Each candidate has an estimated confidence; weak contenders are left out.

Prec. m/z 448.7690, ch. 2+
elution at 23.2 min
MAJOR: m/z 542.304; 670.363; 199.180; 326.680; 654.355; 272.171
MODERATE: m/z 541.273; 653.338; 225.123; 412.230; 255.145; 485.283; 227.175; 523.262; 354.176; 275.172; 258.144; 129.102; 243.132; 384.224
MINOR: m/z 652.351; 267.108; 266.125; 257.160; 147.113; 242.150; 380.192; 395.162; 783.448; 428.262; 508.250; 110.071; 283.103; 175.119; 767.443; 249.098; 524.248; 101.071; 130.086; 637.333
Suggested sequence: LLQGGGVPR, very strong
Modified residues: none
Chemical formula: C39H69N13O11
Mass error: -0.6 ppm
Precursor neutral mass: 895.523 Da
Explained peaks:
- 101.071: immonium Q
- 175.119: y(1)
- 199.180: a(2)
- 227.175: b(2)
- 242.150: int LQ
- 255.145: y(2)-17
- 272.171: y(2)
- 428.262: y(4)
- 485.283: y(5)
- 542.304: y(6)
- 653.338: y(7)-17
- 670.363: y(7)
- 783.448: y(8)

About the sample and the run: The sample: run type: standard. How were the ions fragmented? By HCD. No biological sample was used; the peptides were synthesised.